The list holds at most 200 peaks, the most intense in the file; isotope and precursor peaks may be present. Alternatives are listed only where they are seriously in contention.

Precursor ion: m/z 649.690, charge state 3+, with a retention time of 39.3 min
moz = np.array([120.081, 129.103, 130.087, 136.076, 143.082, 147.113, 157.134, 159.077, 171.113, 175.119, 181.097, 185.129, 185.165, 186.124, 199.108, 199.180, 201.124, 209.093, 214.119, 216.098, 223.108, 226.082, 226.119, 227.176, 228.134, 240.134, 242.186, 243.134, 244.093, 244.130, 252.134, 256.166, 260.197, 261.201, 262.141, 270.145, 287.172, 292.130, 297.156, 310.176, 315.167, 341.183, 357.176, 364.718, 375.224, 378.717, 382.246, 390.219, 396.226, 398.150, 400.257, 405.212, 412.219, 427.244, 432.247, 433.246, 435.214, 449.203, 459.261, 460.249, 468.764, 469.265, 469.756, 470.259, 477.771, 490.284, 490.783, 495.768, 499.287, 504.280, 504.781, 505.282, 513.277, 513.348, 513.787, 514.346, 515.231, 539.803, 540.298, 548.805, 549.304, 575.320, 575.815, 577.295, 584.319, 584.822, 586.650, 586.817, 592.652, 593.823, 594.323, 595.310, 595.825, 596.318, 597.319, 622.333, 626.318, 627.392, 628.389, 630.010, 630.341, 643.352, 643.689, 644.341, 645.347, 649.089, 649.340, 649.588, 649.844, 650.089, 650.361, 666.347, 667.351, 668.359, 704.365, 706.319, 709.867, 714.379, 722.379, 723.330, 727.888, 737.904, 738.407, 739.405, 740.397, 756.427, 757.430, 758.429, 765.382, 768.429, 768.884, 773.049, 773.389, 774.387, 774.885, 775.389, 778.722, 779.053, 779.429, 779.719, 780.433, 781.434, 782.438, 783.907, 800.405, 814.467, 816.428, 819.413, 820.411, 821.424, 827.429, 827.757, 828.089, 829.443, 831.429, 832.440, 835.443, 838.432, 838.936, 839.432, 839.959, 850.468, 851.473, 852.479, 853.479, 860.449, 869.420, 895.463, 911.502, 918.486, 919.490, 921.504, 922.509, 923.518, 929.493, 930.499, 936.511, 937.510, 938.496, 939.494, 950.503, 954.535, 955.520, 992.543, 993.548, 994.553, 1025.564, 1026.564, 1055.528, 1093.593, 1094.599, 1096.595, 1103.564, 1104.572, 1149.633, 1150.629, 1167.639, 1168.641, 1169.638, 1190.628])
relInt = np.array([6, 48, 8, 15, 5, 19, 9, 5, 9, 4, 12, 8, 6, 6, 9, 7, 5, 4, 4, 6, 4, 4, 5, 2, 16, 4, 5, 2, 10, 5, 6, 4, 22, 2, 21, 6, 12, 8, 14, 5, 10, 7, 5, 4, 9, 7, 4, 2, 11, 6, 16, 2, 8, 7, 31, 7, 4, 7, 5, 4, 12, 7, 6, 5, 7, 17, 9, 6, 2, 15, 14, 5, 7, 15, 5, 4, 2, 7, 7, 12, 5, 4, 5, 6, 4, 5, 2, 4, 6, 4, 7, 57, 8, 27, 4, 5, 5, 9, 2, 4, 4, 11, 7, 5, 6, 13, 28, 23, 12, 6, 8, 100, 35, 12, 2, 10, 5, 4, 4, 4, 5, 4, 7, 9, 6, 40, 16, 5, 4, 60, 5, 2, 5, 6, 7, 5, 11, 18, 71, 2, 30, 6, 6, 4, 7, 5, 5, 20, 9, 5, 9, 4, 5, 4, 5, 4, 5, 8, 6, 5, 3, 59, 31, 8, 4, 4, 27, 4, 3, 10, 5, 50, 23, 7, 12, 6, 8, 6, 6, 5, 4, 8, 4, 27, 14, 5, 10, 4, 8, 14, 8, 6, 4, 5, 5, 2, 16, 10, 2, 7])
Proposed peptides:
* MRIINEPTAAAIAYGLDK | fairly high, 90%
Modifications: none | Calculated mass: 1946.0295 Da | Matched intensity: 42% | Bonds covered: 12 of 17 | Source protein: Endoplasmic reticulum chaperone BiP (HSPA5, P11021) | Residues: 196-213 | Species: Homo sapiens | Precursor neutral mass: 1946.048 Da | Residues whose order the peaks leave open: M1-E6
Marked peaks: 147.113 y1+ | 262.141 y2+ | 375.224 y3+ | 432.247 y4+ | 595.310 y5+ | 666.347 y6+ | 779.429 y7+ | 390.219 y7++ | 850.468 y8+ | 921.504 y9+ | 992.543 y10+ | 1093.593 y11+ | 595.825 y12++ | 129.103 y1-H2O+ | 130.087 y1-NH3+ | 244.130 y2-H2O+ | 577.295 y5-H2O+ | 586.817 y12-H2O++ | 214.119 internal-AAA | 252.134 internal-PTA-H2O | 256.166 internal-AAI | 270.145 internal-PTA | 292.130 internal-AYG | 315.167 internal-TAAA | 341.183 internal-PTAA | 357.176 internal-INE | 405.212 internal-IAYG | 412.219 internal-PTAAA | 449.203 internal-YGLD | 470.259 internal-IINE | 136.076 imm Y | 433.246 y4+ isotope | 596.318 y5+ isotope | 597.319 y5+ 2nd isotope | 667.351 y6+ isotope | 668.359 y6+ 2nd isotope | 780.433 y7+ isotope | 781.434 y7+ 2nd isotope | 782.438 y7+ 3rd isotope | 851.473 y8+ isotope | 852.479 y8+ 2nd isotope | 853.479 y8+ 3rd isotope | 922.509 y9+ isotope | 923.518 y9+ 2nd isotope | 993.548 y10+ isotope | 994.553 y10+ 2nd isotope | 1094.599 y11+ isotope

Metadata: The sample derives from Homo sapiens. MS/MS fragmentation: HCD.